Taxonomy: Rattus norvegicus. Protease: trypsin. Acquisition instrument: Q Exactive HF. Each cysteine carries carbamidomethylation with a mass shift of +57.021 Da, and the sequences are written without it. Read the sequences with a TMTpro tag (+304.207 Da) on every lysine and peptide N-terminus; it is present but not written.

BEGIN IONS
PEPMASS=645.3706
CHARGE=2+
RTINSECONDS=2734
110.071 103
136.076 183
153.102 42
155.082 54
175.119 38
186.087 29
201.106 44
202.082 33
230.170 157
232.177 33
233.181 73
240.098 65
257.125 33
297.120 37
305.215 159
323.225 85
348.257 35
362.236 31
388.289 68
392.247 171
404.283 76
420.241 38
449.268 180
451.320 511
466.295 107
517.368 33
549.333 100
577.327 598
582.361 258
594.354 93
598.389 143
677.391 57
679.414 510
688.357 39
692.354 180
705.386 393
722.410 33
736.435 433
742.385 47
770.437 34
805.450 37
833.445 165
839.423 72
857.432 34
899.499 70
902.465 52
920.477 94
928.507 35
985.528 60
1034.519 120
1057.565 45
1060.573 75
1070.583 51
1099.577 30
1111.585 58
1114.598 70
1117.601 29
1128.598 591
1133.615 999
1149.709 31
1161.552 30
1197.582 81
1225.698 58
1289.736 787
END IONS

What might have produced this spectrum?
GGTGDFK
Probability correct: 0.98

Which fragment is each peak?
305.215 [tag ion], 362.236 [b1], 451.320 [y1], 549.333 [a4], 577.327 [b4], 598.389 [y2], 692.354 [b5], 770.437 [y4], 839.423 [b6], 928.507 [y6], 1289.736 [p]

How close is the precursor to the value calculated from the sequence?
The theoretical value, m/z 645.3709, yields a relative error of -0.5 ppm.

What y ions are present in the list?
y1, y2, y4 and y6.

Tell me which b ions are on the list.
b1, b4, b5 and b6.